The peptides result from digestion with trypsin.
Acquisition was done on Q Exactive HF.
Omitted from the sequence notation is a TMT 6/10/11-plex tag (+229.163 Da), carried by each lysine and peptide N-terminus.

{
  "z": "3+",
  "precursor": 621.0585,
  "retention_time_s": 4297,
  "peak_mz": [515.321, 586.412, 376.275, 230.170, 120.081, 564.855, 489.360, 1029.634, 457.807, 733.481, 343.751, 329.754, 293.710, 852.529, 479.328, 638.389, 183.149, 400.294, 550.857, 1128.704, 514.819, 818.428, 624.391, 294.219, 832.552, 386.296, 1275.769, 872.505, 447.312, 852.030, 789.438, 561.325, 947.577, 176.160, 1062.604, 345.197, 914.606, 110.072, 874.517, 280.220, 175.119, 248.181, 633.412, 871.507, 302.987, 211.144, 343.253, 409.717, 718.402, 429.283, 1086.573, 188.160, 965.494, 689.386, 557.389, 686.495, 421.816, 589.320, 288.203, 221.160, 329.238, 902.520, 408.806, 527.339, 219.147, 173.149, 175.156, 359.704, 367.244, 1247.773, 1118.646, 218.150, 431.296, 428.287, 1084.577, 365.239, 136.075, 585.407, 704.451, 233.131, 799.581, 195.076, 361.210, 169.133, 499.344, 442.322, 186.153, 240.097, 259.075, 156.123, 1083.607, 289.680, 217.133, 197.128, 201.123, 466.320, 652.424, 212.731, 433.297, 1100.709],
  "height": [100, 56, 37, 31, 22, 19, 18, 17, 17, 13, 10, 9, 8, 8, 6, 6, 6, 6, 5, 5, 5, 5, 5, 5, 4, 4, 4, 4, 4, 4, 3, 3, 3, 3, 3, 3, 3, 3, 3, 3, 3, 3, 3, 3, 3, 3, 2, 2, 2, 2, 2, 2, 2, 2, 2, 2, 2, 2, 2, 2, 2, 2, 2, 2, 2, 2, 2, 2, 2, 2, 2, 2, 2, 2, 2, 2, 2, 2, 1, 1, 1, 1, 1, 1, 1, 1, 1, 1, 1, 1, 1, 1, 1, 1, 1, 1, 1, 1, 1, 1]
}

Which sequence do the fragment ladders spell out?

Neutral precursor mass: 1860.154 Da, from m/z 621.0585 at charge 3+.

In the y series, reading runs from the C-terminus and begins at water plus a proton (19.018):
y1 376.275: +357.257 = K(+229.16)
y2 489.360: +113.085 = L/I
y3 586.412: +97.052 = P
y4 733.481: +147.069 = F
y5 832.552: +99.071 = V
y6 947.577: +115.025 = D
y7 1062.604: +115.027 = D
What remains between the final y ion and the whole peptide (MH+)? 798.56 = unidentified residues

We read the b series from the N-terminus, starting from a proton (1.007):
b2 686.495: +685.488 = perhaps K(+229.16) + V, after taking off the terminal +229.16 (order unknown)
b3 799.581: +113.086 = L/I
b4 914.606: +115.025 = D
b5 1029.634: +115.028 = D
b6 1128.704: +99.070 = V
b7 1275.769: +147.065 = F
From the last b ion to the whole peptide (MH+, less water): 567.38 = unidentified residues

These singly charged ions give only part of the sequence: [685.488]LDDVFPLK. Read L as L or I.

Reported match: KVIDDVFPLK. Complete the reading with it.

The gap of 685.488 is [TMT6plex]-K[TMT6plex]V, calculated 685.489.
Total: 1860.169 Da calculated, 1860.154 Da from the precursor.

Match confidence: 99%
Peaks accounted for:
* 120.081 = imm. F
* 183.149 = internal-PL-CO
* 211.144 = internal-PL
* 230.170 = tag ion
* 293.710 = y3^2+
* 294.219 = b1^2+
* 343.751 = b2^2+
* 367.244 = y4^2+
* 376.275 = y1
* 400.294 = b3^2+
* 457.807 = b4^2+
* 489.360 = y2
* 515.321 = b5^2+
* 564.855 = b6^2+
* 586.412 = y3
* 638.389 = b7^2+
* 686.495 = b2
* 733.481 = y4
* 799.581 = b3
* 832.552 = y5
* 914.606 = b4
* 947.577 = y6
* 1029.634 = b5
* 1062.604 = y7
* 1100.709 = a6
* 1128.704 = b6
* 1247.773 = a7
* 1275.769 = b7